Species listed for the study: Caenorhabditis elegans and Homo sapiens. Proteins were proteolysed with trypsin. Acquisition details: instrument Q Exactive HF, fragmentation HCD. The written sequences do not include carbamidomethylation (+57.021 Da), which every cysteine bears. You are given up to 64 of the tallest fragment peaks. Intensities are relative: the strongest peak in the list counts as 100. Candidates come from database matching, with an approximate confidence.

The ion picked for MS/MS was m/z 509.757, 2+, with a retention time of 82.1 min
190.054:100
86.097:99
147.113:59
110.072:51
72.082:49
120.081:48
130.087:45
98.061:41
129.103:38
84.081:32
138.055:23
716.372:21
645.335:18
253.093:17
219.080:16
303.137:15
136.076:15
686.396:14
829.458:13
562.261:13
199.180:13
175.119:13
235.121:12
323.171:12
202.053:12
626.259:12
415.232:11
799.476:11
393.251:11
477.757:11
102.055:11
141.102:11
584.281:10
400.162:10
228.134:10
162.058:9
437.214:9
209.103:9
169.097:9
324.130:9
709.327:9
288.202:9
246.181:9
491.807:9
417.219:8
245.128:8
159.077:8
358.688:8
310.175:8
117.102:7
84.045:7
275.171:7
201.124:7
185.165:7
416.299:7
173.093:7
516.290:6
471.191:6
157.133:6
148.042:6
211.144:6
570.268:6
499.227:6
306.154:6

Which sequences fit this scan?
(+42.01)-M(+15.99)LAHDFVK (0.99)

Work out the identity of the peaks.
mz,ion
147.113,y1 +K
246.181,y2 +V
393.251,y3 +F
645.335,y5 +HD
323.171,y5(2+)
716.372,y6 +A
358.688,y6(2+)
829.458,y7 +L
415.232,y7(2+)
190.054,b1 +(+42.01)-M(+15.99)
303.137,b2 +L
626.259,b5 +AHD
129.103,y1-H2O
130.087,y1-NH3
310.175,b3-CH4SO
562.261,b5-CH4SO
709.327,b6-CH4SO
162.058,a1
477.757,p-CH4SO(2+)
209.103,internal AH
253.093,internal HD
324.130,internal AHD
400.162,internal HDF
437.214,internal LAHD
499.227,internal HDFV
72.082,imm V
84.081,imm K-NH3
86.097,imm L/I
110.072,imm H
120.081,imm F
Further peaks fit a co-eluting peptide: AM(+15.99)IGLVAGGGR (2+, m/z 509.28): y1 175.119, b2 219.080, y5 417.219, y6 516.290, y8 686.396, y9 799.476